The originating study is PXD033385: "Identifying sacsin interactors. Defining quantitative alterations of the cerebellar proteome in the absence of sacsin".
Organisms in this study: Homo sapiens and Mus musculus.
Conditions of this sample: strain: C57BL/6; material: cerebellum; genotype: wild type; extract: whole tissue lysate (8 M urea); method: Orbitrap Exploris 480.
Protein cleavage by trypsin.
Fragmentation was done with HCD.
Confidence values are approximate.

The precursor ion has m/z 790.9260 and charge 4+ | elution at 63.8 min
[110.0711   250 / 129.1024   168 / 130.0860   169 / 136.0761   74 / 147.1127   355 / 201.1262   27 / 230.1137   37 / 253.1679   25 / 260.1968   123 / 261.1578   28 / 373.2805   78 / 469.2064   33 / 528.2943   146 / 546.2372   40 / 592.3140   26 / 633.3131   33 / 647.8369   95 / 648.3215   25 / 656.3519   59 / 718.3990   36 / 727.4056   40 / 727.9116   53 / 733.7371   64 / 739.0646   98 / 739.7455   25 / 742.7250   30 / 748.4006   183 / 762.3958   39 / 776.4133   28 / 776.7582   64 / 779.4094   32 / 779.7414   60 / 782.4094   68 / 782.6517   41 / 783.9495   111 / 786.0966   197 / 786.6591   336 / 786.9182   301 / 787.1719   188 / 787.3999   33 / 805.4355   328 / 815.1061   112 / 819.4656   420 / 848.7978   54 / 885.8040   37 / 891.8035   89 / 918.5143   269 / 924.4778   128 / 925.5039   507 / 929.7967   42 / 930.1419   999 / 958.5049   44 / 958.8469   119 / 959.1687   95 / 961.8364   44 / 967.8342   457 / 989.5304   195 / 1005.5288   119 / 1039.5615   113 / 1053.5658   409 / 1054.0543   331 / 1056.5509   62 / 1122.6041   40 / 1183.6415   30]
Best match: IREILAETIREELAPDQQHLSTEDLIK
How sure: secure, 99%
Formula: C137H230N38O47
Precursor mass error: -0.8 ppm
Matched intensity: 75%
Labelled peaks: y(1) at 147.1127; y(2) at 260.1968; y(3) at 373.2805; y(6) at 718.3990; y(7) at 805.4355; y(8) at 918.5143; y(9) 2+ at 528.2943; y(10) at 1183.6415; y(10) 2+ at 592.3140; y(11) 2+ at 656.3519; y(13) 2+ at 762.3958; y(20) 3+ at 779.4094; b(12) 2+ at 727.4056; b(13) 2+ at 783.9495; b(14) 2+ at 819.4656; b(16) 2+ at 925.5039; b(17) 2+ at 989.5304; b(18) 2+ at 1053.5658; b(19) 3+ at 748.4006; b(20) 3+ at 786.0966; b(21) 3+ at 815.1061; b(22) 3+ at 848.7978; b(23) 3+ at 891.8035; b(24) 3+ at 930.1419; b(25) 3+ at 967.8342; b(26) 3+ at 1005.5288; y(1)-H2O at 129.1024; y(1)-NH3 at 130.0860; y(11)-NH3 2+ at 647.8369; b(2)-NH3 at 253.1679; p-NH3 4+ at 786.6591; internal PDQQ at 469.2064; imm. H at 110.0711; b(12) 2+ iso1 at 727.9116; y(20) 3+ iso1 at 779.7414